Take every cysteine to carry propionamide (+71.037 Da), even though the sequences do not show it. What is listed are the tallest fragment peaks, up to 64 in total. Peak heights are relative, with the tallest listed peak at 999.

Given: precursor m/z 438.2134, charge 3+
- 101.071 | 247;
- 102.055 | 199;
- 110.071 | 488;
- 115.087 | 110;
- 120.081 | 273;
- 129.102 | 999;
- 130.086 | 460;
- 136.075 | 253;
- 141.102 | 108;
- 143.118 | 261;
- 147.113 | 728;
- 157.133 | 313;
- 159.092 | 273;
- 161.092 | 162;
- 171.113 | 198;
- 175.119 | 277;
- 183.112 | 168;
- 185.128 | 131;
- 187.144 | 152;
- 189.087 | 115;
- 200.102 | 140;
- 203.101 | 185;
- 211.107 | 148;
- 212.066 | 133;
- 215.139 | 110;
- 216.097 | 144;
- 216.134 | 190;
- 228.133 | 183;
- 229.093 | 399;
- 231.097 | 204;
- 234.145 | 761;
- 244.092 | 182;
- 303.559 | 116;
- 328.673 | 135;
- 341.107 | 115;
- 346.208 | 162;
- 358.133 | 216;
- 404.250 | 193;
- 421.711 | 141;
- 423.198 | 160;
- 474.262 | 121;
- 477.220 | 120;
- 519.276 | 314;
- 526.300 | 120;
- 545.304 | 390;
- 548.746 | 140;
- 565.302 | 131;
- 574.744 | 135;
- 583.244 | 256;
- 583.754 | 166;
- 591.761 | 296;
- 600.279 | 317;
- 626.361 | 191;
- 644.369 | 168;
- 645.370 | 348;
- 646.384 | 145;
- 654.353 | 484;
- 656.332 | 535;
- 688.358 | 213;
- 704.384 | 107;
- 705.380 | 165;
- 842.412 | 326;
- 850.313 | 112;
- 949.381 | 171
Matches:
1) INNEWHDAVSK (near certain)
Elemental formula: C57H85N17O19
Monoisotopic mass: 1311.6208 Da
Precursor error: -1.8 ppm
Matched intensity: 47%
Protein: Aldehyde dehydrogenase, mitochondrial (ALDH2, P20000)
Observed mass: 1311.618 Da
Fragment matches:
| m/z | ion |
|---|---|
| 147.11 | y1 |
| 234.15 | y2 |
| 404.25 | y4 |
| 519.28 | y5 |
| 656.33 | y6 |
| 328.67 | y6(2+) |
| 842.41 | y7 |
| 421.71 | y7(2+) |
| 600.28 | y10(2+) |
| 228.13 | b2 |
| 129.10 | y1-H2O |
| 130.09 | y1-NH3 |
| 216.13 | y2-H2O |
| 477.22 | y8-H2O(2+) |
| 591.76 | y10-NH3(2+) |
| 211.11 | b2-NH3 |
| 358.13 | internal NNE |
| 423.20 | internal HDAV |
| 102.06 | immonium E |
| 110.07 | immonium H |
| 159.09 | immonium W |

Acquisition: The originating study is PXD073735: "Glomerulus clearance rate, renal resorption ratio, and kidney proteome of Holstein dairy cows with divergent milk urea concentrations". The sample is from Bos taurus. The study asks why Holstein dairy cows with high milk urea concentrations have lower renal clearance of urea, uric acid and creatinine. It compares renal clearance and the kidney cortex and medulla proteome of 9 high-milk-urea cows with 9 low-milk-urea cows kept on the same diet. Sample conditions: strain: German Holstein; material: kidney cortex and medulla; medium: total mixed ration, 15% crude protein. The enzyme used for digestion was trypsin. The instrument used was Q Exactive HF.